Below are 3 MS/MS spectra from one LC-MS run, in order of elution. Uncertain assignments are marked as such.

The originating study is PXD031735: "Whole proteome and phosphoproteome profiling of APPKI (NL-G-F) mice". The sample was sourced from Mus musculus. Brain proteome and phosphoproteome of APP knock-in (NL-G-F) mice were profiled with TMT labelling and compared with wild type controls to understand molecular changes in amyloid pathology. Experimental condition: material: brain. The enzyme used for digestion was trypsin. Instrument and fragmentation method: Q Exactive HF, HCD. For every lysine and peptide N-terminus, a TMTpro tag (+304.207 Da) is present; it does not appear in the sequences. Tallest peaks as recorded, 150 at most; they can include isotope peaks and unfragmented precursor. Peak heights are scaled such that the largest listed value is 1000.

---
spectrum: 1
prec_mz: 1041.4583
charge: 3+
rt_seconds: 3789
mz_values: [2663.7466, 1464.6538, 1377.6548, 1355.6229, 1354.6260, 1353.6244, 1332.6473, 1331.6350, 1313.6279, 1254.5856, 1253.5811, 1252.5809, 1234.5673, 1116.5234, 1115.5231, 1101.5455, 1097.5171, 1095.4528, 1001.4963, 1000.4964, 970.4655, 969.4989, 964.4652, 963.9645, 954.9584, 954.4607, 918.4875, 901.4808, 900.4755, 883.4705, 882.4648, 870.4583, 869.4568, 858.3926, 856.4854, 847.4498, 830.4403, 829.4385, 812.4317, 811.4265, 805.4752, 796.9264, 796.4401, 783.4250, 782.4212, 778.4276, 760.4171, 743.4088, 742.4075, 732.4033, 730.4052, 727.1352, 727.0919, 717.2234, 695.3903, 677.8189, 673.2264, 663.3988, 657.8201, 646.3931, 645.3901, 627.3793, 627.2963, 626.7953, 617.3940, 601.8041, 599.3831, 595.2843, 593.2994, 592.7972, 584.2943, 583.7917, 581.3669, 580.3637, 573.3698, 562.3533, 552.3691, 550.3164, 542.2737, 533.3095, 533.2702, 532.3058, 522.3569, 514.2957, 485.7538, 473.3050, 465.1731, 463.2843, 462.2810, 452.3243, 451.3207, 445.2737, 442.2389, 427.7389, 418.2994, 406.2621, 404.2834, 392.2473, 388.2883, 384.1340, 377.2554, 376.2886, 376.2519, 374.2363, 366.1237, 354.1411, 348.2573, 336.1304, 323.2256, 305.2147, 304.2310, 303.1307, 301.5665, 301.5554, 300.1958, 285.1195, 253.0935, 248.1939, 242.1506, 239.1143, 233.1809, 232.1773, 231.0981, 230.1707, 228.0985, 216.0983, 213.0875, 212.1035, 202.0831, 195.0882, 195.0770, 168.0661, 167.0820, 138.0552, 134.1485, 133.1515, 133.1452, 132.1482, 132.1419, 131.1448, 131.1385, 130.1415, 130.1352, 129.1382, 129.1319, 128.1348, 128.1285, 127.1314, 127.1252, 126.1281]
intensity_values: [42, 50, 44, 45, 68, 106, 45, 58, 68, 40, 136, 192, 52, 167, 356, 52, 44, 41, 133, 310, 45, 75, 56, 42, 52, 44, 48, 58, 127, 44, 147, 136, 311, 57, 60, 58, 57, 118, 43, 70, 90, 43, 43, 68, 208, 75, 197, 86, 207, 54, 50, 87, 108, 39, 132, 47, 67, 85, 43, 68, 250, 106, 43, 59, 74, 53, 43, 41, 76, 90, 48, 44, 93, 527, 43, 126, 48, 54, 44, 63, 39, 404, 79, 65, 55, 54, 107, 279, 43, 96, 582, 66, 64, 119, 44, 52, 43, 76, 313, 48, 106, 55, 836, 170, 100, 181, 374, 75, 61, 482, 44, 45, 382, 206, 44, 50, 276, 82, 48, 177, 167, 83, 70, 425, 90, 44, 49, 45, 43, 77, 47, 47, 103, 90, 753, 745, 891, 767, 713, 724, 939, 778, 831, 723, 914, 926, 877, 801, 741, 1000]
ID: ASSIDS[Phospho]AS[Phospho]NTELQTHDMSSDEK via the M+1 peak
Est. probability: 55%
Also possible: ASSIDS[Phospho]ASNT[Phospho]ELQTHDMSSDEK via the M+1 peak [30%]
Peaks accounted for under the best match: 451.3207 [y1 +K] | 580.3637 [y2 +E] | 695.3903 [y3 +D] | 782.4212 [y4 +S] | 869.4568 [y5 +S] | 1000.4964 [y6 +M] | 1115.5231 [y7 +D] | 1252.5809 [y8 +H] | 626.7953 [y8++] | 1353.6244 [y9 +T] | 376.2519 [b1 +A] | 463.2843 [b2 +S] | 550.3164 [b3 +S] | 663.3988 [b4 +I] | 778.4276 [b5 +D] | 562.3533 [y2-H2O] | 1097.5171 [y7-H2O] | 1234.5673 [y8-H2O] | 1464.6538 [y10-NH3] | 445.2737 [b2-H2O] | 532.3058 [b3-H2O] | 645.3901 [b4-H2O] | 760.4171 [b5-H2O] | 847.4498 [b6-H3PO4] | 918.4875 [b7-H3PO4] | 348.2573 [a1] | 213.0875 [int TE-H2O] | 216.0983 [int NT] | 231.0981 [int TE] | 239.1143 [int TH] | 242.1506 [int LQ] | 253.0935 [int HD] | 336.1304 [int THD-H2O] | 354.1411 [int THD] | 384.1340 [int HDM] | 305.2147 [tag ion] | 126.1281 [reporter] | 127.1252 [reporter] | 127.1314 [reporter] | 128.1285 [reporter] | 128.1348 [reporter] | 129.1319 [reporter] | 129.1382 [reporter] | 130.1352 [reporter] | 130.1415 [reporter] | 131.1385 [reporter] | 131.1448 [reporter] | 132.1419 [reporter] | 132.1482 [reporter] | 133.1452 [reporter] | 133.1515 [reporter] | 134.1485 [reporter] | 377.2554 [b1 M+1] | 452.3243 [y1 M+1] | 533.3095 [b3-H2O M+1] | 581.3669 [y2 M+1] | 627.2963 [y8++ M+1] | 646.3931 [b4-H2O M+1] | 783.4250 [y4 M+1] | 870.4583 [y5 M+1] | 1001.4963 [y6 M+1] | 1116.5234 [y7 M+1] | 1253.5811 [y8 M+1] | 1254.5856 [y8 M+2] | 1354.6260 [y9 M+1] | 1355.6229 [y9 M+2]

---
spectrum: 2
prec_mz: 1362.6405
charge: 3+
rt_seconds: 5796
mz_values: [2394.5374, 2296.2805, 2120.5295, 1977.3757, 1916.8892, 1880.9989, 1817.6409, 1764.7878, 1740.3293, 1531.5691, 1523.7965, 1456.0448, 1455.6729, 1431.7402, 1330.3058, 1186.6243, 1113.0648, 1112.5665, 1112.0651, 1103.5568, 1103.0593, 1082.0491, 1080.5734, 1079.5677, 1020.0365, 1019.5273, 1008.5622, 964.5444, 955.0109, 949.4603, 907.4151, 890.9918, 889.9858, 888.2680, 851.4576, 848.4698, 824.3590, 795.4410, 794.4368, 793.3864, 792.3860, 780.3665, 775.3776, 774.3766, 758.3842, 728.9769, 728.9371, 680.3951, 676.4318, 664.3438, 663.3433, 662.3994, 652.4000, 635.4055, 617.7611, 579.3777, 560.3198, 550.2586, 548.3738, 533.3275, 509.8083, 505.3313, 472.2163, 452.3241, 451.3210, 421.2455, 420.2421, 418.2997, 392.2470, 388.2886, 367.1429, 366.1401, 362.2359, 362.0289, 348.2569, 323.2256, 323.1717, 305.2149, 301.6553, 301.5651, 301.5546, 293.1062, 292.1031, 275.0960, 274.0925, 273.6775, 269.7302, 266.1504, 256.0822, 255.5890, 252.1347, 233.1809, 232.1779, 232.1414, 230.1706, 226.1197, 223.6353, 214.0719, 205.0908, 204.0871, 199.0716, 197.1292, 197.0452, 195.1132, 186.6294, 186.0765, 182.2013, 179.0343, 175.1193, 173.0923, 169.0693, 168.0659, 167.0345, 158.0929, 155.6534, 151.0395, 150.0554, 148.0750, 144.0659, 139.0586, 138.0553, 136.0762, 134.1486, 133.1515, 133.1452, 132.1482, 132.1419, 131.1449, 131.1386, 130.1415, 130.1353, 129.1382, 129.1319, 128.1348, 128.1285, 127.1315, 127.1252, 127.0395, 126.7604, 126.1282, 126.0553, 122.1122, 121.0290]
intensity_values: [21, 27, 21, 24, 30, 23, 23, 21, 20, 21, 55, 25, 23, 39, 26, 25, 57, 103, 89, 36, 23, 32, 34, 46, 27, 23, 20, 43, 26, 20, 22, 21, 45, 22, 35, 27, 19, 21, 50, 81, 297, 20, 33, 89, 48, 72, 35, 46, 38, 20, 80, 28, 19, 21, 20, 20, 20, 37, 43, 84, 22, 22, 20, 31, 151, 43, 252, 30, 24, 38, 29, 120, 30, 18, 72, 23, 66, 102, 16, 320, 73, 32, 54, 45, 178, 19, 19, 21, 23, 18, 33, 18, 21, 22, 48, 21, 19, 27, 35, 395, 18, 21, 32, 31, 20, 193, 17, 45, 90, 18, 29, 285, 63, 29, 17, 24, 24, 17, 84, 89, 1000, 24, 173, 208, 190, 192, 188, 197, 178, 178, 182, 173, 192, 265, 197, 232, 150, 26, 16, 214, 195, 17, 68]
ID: DLFNGLDS[Phospho]EEENDGEEEVRPSKDEIGSSSGR via the M+1 peak
Est. probability: 98%
Also possible: none in contention
Modified residues: phosphorylation on S8 | Backbone bonds with an ion: 16 of 30 | Residues whose order the peaks leave open: S8-D13, G14-E17, V18-R19, P20-K22, G26-S29
Peaks accounted for: 175.1193 [y1 +R] | 232.1414 [y2 +G] | 550.2586 [y6] | 663.3433 [y7 +I] | 792.3860 [y8 +E] | 907.4151 [y9 +D] | 1523.7965 [y12 +PSK] | 889.9858 [y14++ +VR] | 1112.0651 [y18++] | 420.2421 [b1 +D] | 533.3275 [b2 +L] | 680.3951 [b3 +F] | 794.4368 [b4 +N] | 851.4576 [b5 +G] | 964.5444 [b6 +L] | 1079.5677 [b7 +D] | 158.0929 [y1-NH3] | 323.1717 [y7-H2O++] | 774.3766 [y8-H2O] | 1103.0593 [y18-H2O++] | 1103.5568 [y18-NH3++] | 1764.7878 [b13-H3PO4] | 392.2470 [a1] | 505.3313 [a2] | 652.4000 [a3] | 305.2149 [tag ion] | 126.1282 [reporter] | 127.1252 [reporter] | 127.1315 [reporter] | 128.1285 [reporter] | 128.1348 [reporter] | 129.1319 [reporter] | 129.1382 [reporter] | 130.1353 [reporter] | 130.1415 [reporter] | 131.1386 [reporter] | 131.1449 [reporter] | 132.1419 [reporter] | 132.1482 [reporter] | 133.1452 [reporter] | 133.1515 [reporter] | 134.1486 [reporter] | 421.2455 [b1 M+1] | 664.3438 [y7 M+1] | 775.3776 [y8-H2O M+1] | 793.3864 [y8 M+1] | 795.4410 [b4 M+1] | 1080.5734 [b7 M+1] | 1112.5665 [y18++ M+1] | 1113.0648 [y18++ M+2]

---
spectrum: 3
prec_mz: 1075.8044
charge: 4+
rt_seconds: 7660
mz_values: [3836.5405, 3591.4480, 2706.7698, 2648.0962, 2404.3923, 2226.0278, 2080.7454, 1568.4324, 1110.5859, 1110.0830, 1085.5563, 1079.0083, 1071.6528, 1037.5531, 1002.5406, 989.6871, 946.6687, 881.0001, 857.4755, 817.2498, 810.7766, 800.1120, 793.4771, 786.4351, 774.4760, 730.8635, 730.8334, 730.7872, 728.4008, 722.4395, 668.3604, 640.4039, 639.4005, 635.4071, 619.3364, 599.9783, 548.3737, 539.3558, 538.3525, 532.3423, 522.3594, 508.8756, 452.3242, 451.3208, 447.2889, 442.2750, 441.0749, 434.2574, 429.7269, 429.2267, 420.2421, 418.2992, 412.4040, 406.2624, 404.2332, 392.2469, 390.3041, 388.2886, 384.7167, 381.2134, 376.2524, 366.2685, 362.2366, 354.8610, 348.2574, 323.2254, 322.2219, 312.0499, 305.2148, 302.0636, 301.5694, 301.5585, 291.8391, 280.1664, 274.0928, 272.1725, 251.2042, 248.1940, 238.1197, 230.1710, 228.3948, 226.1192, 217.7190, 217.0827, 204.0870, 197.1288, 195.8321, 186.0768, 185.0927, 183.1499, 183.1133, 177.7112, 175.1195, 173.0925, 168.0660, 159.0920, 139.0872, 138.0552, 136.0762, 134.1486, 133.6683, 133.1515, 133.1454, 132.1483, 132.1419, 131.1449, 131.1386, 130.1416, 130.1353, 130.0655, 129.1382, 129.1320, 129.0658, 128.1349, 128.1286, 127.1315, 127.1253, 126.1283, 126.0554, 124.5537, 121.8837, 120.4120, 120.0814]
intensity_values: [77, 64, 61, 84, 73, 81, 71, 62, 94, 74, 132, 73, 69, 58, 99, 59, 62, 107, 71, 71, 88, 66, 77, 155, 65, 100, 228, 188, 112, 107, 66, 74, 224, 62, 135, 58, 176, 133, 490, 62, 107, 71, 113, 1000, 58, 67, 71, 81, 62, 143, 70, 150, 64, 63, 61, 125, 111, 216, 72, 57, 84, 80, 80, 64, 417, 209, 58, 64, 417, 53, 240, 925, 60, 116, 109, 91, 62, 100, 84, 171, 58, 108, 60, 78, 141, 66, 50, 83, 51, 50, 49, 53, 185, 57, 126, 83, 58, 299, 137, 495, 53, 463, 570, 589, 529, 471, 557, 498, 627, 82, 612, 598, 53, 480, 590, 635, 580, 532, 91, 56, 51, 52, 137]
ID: GQEHTIDELKQDS[Phospho]FPISLEQAVTDAAM[Oxidation]TSK via the M+2 peak
Est. probability: 70%
Also possible: GQEHTIDELKQDSFPISLEQAVT[Phospho]DAAM[Oxidation]TSK via the M+2 peak [10%]; GQEHTIDELKQDSFPIS[Phospho]LEQAVTDAAM[Oxidation]TSK via the M+2 peak [10%]
Peaks accounted for under the best match: 451.3208 [y1 +K] | 538.3525 [y2 +S] | 639.4005 [y3 +T] | 786.4351 [y4 +M[Oxidation]] | 857.4755 [y5 +A] | 362.2366 [b1 +G] | 619.3364 [b3 +QE] | 429.2267 [b5++ +HT] | 1085.5563 [b7 +ID] | 668.3604 [b12+++] | 722.4395 [y4-CH4SO] | 384.7167 [y4-H2O++] | 793.4771 [y5-CH4SO] | 1110.0830 [b14-H3PO4++] | 120.0814 [imm(F)] | 305.2148 [tag ion] | 126.1283 [reporter] | 127.1253 [reporter] | 127.1315 [reporter] | 128.1286 [reporter] | 128.1349 [reporter] | 129.1320 [reporter] | 129.1382 [reporter] | 130.1353 [reporter] | 130.1416 [reporter] | 131.1386 [reporter] | 131.1449 [reporter] | 132.1419 [reporter] | 132.1483 [reporter] | 133.1454 [reporter] | 133.1515 [reporter] | 134.1486 [reporter] | 429.7269 [b5++ M+1] | 452.3242 [y1 M+1] | 539.3558 [y2 M+1] | 640.4039 [y3 M+1] | 1110.5859 [b14-H3PO4++ M+1]